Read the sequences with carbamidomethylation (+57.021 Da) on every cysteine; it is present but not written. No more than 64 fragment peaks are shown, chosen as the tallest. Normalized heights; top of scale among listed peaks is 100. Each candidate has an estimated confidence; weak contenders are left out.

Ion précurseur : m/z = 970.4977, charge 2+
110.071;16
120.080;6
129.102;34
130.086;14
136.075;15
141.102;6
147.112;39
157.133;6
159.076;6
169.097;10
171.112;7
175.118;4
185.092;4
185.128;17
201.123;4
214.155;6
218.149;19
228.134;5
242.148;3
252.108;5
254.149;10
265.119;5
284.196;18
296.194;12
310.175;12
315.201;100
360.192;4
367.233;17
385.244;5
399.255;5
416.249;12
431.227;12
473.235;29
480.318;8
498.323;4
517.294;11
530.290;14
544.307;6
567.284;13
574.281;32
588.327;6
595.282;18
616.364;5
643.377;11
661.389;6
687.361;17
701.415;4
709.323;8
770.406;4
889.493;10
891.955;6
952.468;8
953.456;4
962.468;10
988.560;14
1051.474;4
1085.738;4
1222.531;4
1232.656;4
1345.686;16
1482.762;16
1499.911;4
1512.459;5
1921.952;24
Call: GTLEGHNGWVTSLATTPAK, confident, 99%
PTMs: none | Monoisotopic mass: 1938.9799 Da | Mass error: +0.5 ppm | Intensity explained: 53% | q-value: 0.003 | Protein match: Small ribosomal subunit protein RACK1 (DASC09_035280, A0AAV5QN41)
Annotation: imm H = 110.071; y1-H2O = 129.102; y1-NH3 = 130.086; internal-PA-CO = 141.102; y1 = 147.112; internal-LA-CO = 157.133; b2 = 159.076; internal-PA = 169.097; internal-LA = 185.128; y2-NH3 = 201.123; y2 = 218.149; internal-HN = 252.108; b3-H2O = 254.149; y3 = 315.201; y4 = 416.249; y5 = 517.294; a6 = 567.284; y6 = 588.327; b6 = 595.282; y7 = 701.415; b7 = 709.323; y9 = 889.493; y10 = 988.560; b12-NH3 = 1222.531; y14 = 1482.762

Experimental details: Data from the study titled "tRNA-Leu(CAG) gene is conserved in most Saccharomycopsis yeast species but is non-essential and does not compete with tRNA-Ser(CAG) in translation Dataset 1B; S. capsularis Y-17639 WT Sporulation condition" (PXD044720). Taxonomy: Saccharomycopsis capsularis. Recorded for this sample: strain: Y-17639; genotype: wild type; material: cells; medium: YM agar; time: 24 days; condition: sporulation. Protease for the digest: trypsin. Instrument = Q Exactive. Charge deconvolution was applied to those fragments whose charge was readable.